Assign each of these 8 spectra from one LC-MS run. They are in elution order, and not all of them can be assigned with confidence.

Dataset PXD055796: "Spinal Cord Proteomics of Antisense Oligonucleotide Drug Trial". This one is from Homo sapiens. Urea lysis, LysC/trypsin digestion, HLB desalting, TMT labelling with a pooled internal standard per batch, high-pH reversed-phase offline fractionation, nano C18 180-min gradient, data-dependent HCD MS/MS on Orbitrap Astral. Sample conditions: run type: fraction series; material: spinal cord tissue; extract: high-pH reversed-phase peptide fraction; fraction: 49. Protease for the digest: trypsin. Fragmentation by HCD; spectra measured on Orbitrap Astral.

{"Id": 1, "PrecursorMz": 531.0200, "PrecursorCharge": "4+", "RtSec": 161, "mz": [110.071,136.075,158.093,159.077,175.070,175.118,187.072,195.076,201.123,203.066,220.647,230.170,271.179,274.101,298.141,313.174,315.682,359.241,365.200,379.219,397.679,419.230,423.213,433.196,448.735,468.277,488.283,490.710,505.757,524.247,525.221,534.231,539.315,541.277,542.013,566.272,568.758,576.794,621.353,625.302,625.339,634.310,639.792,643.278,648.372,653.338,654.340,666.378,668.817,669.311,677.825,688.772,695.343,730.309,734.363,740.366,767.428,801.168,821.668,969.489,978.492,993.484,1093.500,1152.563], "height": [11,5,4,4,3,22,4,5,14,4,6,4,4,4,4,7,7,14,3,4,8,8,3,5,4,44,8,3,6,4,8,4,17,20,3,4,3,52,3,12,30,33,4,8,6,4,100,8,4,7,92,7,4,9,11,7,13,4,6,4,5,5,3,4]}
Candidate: (tmtpro)-YADLSDAANRN(deam)HEALR
Certainty: 95%
Chemical formula: C83[13C]7H142N26[15N]2O31
Theoretical neutral mass: 2120.0571 Da
Precursor error: -2.9 ppm
Explained intensity: 78%
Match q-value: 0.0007
Fragment matches: H immonium at 110.071, Y immonium at 136.075, y1-NH3 at 158.093, int(AD-CO) at 159.077, int(SD-CO) at 175.070, y1 at 175.118, int(AD) at 187.072, int(LS) at 201.123, int(SD) at 203.066, y2-NH3 at 271.179, int(SDA) at 274.101, y5^2 at 313.174, y3 at 359.241, y11^3 at 423.213, y7^2 at 448.735, b1 at 468.277, y4 at 488.283, y8^2 at 505.757, b2 at 539.315, y9^2 at 541.277, y10^2 at 576.794, y11-H2O^2 at 625.302, y5 at 625.339, y11^2 at 634.310, b3 at 654.340, y12-H2O^2 at 668.817, y12-NH3^2 at 669.311, y12^2 at 677.825, y13^2 at 734.363, y6 at 740.366, b4 at 767.428, b6 at 969.489, y8-NH3 at 993.484

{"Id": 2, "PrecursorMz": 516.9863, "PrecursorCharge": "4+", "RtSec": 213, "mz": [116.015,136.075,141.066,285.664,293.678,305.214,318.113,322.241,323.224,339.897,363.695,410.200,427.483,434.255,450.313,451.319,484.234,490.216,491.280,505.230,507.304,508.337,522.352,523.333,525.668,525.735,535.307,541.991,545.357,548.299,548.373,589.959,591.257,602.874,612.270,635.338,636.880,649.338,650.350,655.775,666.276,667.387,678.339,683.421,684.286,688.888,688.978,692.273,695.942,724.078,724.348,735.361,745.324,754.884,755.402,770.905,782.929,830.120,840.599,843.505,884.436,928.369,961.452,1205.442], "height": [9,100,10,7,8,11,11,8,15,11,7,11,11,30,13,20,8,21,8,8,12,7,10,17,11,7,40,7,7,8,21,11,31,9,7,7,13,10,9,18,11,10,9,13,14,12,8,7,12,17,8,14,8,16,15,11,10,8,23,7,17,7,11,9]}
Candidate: (tmtpro)-ETYGEMADC(cam)C(cam)AK(tmtpro) plus a sodium ion in place of a proton (+21.982 Da), site not determined
Certainty: 90%
Fragment matches: Y immonium at 136.075, whole tag at 305.214, int(GEM) at 318.113, b1 at 434.255, y1 at 451.319, y5^2 at 490.216, a2 at 507.304, y2 at 522.352, y6^2 at 525.735, b2 at 535.307, y7^2 at 591.257, y8^2 at 655.775, y9^2 at 684.286, prec^3 at 688.978, b4 at 755.402, b5 at 884.436

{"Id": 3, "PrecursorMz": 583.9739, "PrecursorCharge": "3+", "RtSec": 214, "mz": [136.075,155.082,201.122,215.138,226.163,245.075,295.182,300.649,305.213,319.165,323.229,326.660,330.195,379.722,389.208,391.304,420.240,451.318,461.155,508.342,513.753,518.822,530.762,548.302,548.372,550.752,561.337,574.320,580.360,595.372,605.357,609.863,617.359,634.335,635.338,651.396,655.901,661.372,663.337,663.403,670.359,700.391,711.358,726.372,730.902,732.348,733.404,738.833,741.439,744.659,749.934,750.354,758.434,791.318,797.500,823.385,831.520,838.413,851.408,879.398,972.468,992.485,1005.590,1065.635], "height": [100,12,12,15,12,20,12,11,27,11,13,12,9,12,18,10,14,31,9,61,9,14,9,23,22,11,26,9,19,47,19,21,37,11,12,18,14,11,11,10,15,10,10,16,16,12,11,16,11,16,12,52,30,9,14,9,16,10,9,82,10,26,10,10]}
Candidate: (tmtpro)-DNTN(deam)EIYSGK(tmtpro)
Certainty: 95%
Could also be: (tmtpro)-DN(deam)TNEIYSGK(tmtpro) (5%)
The site of the modification is ambiguous.
Chemical formula: C63[13C]14H122N14[15N]4O27
Theoretical neutral mass: 1748.9078 Da
Precursor error: -4.5 ppm
Explained intensity: 45%
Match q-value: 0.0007
Fragment matches (best match): Y immonium at 136.075, y1^2 at 226.163, int(N(deam)E) at 245.075, whole tag at 305.213, y4^2 at 379.722, b1 at 420.240, y1 at 451.318, y2 at 508.342, y3 at 595.372, b3 at 635.338, b4-H2O at 732.348, b4 at 750.354, y4 at 758.434, a5 at 851.408, b5 at 879.398, b6 at 992.485

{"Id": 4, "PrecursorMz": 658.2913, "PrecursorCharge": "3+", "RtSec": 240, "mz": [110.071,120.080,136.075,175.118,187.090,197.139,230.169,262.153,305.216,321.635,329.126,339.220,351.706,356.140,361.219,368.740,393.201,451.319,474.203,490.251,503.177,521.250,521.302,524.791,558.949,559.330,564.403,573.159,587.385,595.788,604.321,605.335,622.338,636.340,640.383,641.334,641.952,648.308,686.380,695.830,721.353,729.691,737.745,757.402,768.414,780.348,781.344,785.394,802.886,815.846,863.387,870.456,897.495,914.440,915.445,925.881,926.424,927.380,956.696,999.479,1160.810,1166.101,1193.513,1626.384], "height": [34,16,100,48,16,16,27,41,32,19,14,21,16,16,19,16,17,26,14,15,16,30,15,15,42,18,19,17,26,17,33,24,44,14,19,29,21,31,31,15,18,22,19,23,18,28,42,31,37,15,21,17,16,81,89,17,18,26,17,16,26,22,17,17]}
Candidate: (tmtpro)-ETSYEMM(ox)MQC(cam)VSR selected as M+1
Certainty: 95%
Chemical formula: C73[13C]7H131N19[15N]2O28S4
Theoretical neutral mass: 1970.8531 Da
Explained intensity: 39%
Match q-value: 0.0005
Fragment matches: Y immonium at 136.075, y1 at 175.118, y2 at 262.153, whole tag at 305.216, y3 at 361.219, y4 at 521.250, b3-H2O at 604.321, b3 at 622.338, a4 at 757.402, y6 at 780.348, b4 at 785.394, y7-CH4SO at 863.387, b5 at 914.440, b5 iso1 at 915.445, y7 at 927.380

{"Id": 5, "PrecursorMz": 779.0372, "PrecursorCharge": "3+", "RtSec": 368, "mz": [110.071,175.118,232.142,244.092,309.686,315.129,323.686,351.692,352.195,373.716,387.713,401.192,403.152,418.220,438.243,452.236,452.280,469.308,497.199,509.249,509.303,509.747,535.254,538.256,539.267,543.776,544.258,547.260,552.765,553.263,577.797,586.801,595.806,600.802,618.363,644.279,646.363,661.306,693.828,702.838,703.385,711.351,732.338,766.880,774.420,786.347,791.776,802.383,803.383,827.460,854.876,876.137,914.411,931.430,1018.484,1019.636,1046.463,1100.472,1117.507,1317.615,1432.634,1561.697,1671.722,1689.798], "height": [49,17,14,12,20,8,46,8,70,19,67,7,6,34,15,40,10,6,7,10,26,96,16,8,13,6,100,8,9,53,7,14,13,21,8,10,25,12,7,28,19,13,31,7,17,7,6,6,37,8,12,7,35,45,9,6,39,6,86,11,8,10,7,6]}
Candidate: (tmtpro)-FGHGAEDSLADQAANEWGR
Certainty: 99%
Chemical formula: C94[13C]7H148N28[15N]2O34
Theoretical neutral mass: 2334.0950 Da
Precursor error: -2.2 ppm
Explained intensity: 83%
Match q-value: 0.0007
Cleavage: one end was not made by the enzyme
Fragment matches: H immonium at 110.071, y1 at 175.118, y2 at 232.142, int(DQ) at 244.092, int(ADQ) at 315.129, b3^2 at 323.686, b4^2 at 352.195, b5^2 at 387.713, y3-NH3 at 401.192, y3 at 418.220, b6^2 at 452.236, b1 at 452.280, b2 at 509.303, b7^2 at 509.747, b8-H2O^2 at 544.258, y4 at 547.260, b8^2 at 553.263, b9-H2O^2 at 600.802, a3 at 618.363, y5-NH3 at 644.279, b3 at 646.363, y5 at 661.306, b11-H2O^2 at 693.828, b11^2 at 702.838, b4 at 703.385, y6 at 732.338, b12^2 at 766.880, b5 at 774.420, y7-NH3 at 786.347, b13^2 at 802.383, y7 at 803.383, y8-NH3 at 914.411, y8 at 931.430, b7 at 1018.484, y9 at 1046.463, y10-NH3 at 1100.472, y10 at 1117.507, y12 at 1317.615, y13 at 1432.634, y14 at 1561.697, y16-H2O at 1671.722

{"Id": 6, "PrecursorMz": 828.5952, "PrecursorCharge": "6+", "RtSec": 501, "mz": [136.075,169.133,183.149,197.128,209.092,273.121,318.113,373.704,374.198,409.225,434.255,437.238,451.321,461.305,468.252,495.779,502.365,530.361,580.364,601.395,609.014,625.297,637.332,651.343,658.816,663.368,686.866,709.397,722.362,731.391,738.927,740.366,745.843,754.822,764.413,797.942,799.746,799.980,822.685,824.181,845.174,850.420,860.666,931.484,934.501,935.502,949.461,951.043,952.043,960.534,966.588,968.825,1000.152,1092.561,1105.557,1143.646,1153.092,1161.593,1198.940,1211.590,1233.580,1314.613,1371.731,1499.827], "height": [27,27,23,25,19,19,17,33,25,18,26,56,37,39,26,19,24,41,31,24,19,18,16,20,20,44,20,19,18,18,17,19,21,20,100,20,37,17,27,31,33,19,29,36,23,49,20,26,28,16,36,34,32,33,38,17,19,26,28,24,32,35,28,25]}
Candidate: (tmtpro)-ETQTPVMAQPK(tmtpro)EDEEEDDDVVAPK(tmtpro)PPIEPEEEK(tmtpro) selected as M+1
Certainty: 85%
Could also be: (tmtpro)-ETQTPVMAQ(deam)PK(tmtpro)EDEEEDDDVVAPK(tmtpro)PPIEPEEEK(tmtpro) (5%)
The 1 Da shift has two readings: isotope or deamidation.
Chemical formula: C191[13C]28H350N42[15N]8O76S
Theoretical neutral mass: 4964.5483 Da
Explained intensity: 34%
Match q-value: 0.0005
Fragment matches (best match): b1 at 434.255, int(PPIE) at 437.238, y1 at 451.321, y5^2 at 468.252, y2 at 580.364, int(APK(tmtpro)) at 601.395, b3 at 663.368, y3 at 709.397, b4 at 764.413, y5 at 935.502, y11^2 at 951.043, b6 at 960.534, int(PK(tmtpro)PPIE) at 966.588, b15-NH3^2 at 1153.092, b15^2 at 1161.593, b24^3 at 1198.940, y9 at 1371.731

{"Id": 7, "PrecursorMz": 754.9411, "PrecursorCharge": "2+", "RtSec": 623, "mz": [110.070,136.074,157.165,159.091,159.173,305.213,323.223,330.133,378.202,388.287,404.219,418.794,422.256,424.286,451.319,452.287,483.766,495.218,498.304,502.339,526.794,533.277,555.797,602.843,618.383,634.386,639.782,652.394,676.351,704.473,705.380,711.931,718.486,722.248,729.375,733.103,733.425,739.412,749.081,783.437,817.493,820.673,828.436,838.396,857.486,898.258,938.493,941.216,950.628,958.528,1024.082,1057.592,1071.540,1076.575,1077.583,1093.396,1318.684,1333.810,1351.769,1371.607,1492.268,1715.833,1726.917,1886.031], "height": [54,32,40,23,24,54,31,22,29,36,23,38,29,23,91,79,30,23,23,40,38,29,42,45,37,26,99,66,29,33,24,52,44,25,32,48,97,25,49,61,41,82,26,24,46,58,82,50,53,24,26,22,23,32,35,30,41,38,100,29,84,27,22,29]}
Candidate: (tmtpro)-FVTMFQK(tmtpro)
Certainty: 95%
Chemical formula: C59[13C]14H115N11[15N]4O16S
Theoretical neutral mass: 1507.8718 Da
Precursor error: -2.8 ppm
Explained intensity: 18%
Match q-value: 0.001
Cleavage: one end was not made by the enzyme
Fragment matches: whole tag at 305.213, a1 at 424.286, y1 at 451.319, b1 at 452.287, b3-H2O at 634.386, b3 at 652.394, b4 at 783.437, y4 at 857.486, y5 at 958.528, y6 at 1057.592

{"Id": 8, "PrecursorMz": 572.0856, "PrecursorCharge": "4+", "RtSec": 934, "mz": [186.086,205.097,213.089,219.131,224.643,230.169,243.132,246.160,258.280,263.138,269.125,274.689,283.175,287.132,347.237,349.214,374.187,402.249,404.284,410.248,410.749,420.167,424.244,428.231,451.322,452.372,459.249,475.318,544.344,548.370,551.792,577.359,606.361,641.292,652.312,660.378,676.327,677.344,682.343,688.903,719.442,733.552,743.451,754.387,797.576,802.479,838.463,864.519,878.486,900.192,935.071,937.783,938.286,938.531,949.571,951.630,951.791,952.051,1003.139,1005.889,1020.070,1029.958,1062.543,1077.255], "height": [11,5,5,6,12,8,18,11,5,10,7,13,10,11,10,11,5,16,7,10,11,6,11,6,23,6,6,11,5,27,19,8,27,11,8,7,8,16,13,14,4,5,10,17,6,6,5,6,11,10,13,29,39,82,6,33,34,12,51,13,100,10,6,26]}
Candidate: (tmtpro)-VAMLTQILEFGQTPK(tmtpro) selected as M+1
Certainty: 80%
Fragment matches: y2^2 at 274.689, b1 at 404.284, y1 at 451.322, b2 at 475.318, y2 at 548.370, b3 at 606.361, y9-NH3^2 at 660.378, b4 at 719.442, b5-H2O at 802.479